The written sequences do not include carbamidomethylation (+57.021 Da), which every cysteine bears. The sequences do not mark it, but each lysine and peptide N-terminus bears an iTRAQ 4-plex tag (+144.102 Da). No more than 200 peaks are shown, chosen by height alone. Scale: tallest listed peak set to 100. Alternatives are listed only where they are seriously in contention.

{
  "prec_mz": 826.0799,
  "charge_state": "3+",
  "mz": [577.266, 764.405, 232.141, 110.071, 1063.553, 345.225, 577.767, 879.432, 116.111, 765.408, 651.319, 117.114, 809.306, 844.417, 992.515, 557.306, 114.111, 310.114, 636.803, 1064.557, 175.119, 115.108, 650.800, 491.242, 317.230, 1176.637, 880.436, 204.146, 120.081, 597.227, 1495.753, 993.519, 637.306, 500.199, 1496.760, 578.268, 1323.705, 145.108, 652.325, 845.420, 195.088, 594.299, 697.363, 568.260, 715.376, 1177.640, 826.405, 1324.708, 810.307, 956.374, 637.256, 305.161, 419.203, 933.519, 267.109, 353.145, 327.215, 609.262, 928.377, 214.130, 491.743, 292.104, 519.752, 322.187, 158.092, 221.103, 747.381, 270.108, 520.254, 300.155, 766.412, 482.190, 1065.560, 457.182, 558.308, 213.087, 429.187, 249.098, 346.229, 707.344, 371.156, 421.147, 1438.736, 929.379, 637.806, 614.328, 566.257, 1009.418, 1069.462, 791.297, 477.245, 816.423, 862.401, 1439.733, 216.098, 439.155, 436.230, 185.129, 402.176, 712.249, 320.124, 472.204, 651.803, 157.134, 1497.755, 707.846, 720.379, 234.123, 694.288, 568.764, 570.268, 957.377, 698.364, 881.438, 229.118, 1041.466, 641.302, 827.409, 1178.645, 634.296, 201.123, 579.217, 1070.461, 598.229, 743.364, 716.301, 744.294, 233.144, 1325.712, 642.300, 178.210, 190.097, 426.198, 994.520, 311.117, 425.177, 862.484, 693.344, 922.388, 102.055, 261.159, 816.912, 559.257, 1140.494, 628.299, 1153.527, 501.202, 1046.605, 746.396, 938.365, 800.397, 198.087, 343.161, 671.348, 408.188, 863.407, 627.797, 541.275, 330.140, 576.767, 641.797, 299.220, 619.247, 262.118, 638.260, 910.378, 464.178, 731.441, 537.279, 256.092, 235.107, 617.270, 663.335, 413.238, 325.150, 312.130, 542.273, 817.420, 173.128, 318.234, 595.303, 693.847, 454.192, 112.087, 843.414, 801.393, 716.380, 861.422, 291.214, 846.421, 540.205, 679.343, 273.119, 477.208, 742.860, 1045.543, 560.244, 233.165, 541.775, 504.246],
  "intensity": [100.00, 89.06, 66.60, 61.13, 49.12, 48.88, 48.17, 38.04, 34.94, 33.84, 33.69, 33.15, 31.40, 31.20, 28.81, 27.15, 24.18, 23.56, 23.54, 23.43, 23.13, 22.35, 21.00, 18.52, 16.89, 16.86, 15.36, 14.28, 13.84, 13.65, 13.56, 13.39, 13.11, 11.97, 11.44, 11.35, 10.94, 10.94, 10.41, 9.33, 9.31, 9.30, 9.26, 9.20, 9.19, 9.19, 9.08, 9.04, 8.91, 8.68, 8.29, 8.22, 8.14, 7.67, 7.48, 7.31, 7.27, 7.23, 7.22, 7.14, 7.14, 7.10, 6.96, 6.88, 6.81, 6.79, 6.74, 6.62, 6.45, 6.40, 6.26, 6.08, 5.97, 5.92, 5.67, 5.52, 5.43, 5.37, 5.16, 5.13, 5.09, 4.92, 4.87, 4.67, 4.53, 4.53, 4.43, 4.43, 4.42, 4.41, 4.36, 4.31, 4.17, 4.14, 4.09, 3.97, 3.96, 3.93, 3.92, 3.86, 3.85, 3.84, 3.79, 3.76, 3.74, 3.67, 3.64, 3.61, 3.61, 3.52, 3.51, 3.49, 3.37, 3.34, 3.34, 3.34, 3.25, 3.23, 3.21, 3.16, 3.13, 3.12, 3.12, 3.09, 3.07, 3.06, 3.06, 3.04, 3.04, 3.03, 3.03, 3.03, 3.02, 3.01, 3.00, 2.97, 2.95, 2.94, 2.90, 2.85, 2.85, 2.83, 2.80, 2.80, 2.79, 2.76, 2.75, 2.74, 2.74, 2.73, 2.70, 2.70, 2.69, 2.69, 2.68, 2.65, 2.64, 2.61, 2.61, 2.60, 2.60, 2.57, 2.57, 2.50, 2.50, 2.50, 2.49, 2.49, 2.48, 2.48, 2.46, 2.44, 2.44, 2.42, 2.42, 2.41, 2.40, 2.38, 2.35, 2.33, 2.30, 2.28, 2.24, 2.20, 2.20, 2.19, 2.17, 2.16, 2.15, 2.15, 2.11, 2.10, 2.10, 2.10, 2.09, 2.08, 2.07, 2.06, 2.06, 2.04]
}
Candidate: SIPDGTEHGDFLALDLGGTNFR
Posterior probability: 99%
Modified residues: only the fixed ones | Chemical formula: C106[13C]3H166N29[15N]O36 | Cleavages seen: 20 of 21 | Protein match: Hexokinase-1 (Hk1, P17710) | Location: 574-595 | Protein's organism: Mus musculus | Residues whose order the peaks leave open: P3-D4
Peak labels: 175.119 is y1, 322.187 is y2, 436.230 is y3, 537.279 is y4, 594.299 is y5, 651.319 is y6, 764.405 is y7, 879.432 is y8, 992.515 is y9, 1063.553 is y10, 1176.637 is y11, 1323.705 is y12, 1438.736 is y13, 1495.753 is y14, 816.912 is y15^2, 232.141 is b1, 345.225 is b2, 557.306 is b4, 614.328 is b5, 715.376 is b6, 844.417 is b7, 491.242 is b8^2, 519.752 is b9^2, 1153.527 is b10, 577.266 is b10^2, 650.800 is b11^2, 707.344 is b12^2, 742.860 is b13^2, 158.092 is y1-17, 305.161 is y2-17, 419.203 is y3-17, 634.296 is y6-17, 746.396 is y7-18, 747.381 is y7-17, 861.422 is y8-18, 862.401 is y8-17, 1045.543 is y10-18, 327.215 is b2-18, 697.363 is b6-18, 568.260 is b10-18^2, 204.146 is a1, 317.230 is a2, 816.423 is a7, 157.134 is int. LA-28, 185.129 is int. LA, 195.088 is int. HG, 198.087 is int. TN-18, 201.123 is int. LD-28, 213.087 is int. PD, 216.098 is int. TN, 229.118 is int. LD, 233.165 is int. FL-28, 234.123 is int. NF-28, 249.098 is int. EH-18, 261.159 is int. FL, 262.118 is int. NF, 267.109 is int. EH, 270.108 is int. PDG, 273.119 is int. GTN, 300.155 is int. ALD, 310.114 is int. HGD, 320.124 is int. GDF, 330.140 is int. GGTN, 343.161 is int. DLGG, 371.156 is int. PDGT, 413.238 is int. LALD, 425.177 is int. GTEH, 439.155 is int. EHGD, 457.182 is int. HGDF, 500.199 is int. PDGTE, 637.256 is int. PDGTEH, 102.055 is imm E, 110.071 is imm H, 112.087 is imm R-17, 120.081 is imm F, 145.108 is intact tag, 114.111 is reporter ion, 115.108 is reporter ion, 116.111 is reporter ion, 117.114 is reporter ion, 233.144 is b1+i, 311.117 is int. HGD+i, 318.234 is a2+i, 346.229 is b2+i, 491.743 is b8^2+i, 501.202 is int. PDGTE+i, 520.254 is b9^2+i, 558.308 is b4+i, 568.764 is b10-18^2+i, 577.767 is b10^2+i, 578.268 is b10^2+2i, 595.303 is y5+i, 638.260 is int. PDGTEH+i, 652.325 is y6+i, 698.364 is b6-18+i, 707.846 is b12^2+i, 716.380 is b6+i, 743.364 is b13^2+i, 765.408 is y7+i, 766.412 is y7+2i, 817.420 is y15^2+i, 845.420 is b7+i, 846.421 is b7+2i, 863.407 is y8-17+i, 880.436 is y8+i, 881.438 is y8+2i, 993.519 is y9+i, 994.520 is y9+2i, 1064.557 is y10+i, 1065.560 is y10+2i, 1177.640 is y11+i, 1178.645 is y11+2i, 1324.708 is y12+i, 1325.712 is y12+2i, 1439.733 is y13+i, 1496.760 is y14+i, 1497.755 is y14+2i

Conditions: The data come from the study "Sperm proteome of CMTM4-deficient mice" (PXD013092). The biological material was derived from Mus musculus. Conditions of this sample: material: sperm; itraq mix: Cmtm4 knockout and wild type. Proteins were subjected to digestion with trypsin. Instrument of acquisition: Q Exactive.